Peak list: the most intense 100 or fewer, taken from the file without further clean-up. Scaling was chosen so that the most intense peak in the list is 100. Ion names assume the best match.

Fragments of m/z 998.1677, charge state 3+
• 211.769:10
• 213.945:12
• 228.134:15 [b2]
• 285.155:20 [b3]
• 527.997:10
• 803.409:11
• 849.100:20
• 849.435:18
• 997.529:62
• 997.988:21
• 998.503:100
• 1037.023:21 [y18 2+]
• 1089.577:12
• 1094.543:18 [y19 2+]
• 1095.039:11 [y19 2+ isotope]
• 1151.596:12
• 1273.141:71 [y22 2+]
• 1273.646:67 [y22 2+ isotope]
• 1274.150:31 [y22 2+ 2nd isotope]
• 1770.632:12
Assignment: LNGYPFLDAKEEFTHTTLAADVMRPR - 0.60
Neutral mass: 2991.481 Da

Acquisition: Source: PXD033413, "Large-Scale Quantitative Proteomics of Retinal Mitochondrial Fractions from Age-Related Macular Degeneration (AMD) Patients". The sample analysed here came from Homo sapiens. Conditions of this sample: material: retinal pigment epithelium, organelle-enriched fraction; clinical group: no AMD (Minnesota Grading System stage 1). The digestion used trypsin. Spectra from Orbitrap Fusion Lumos.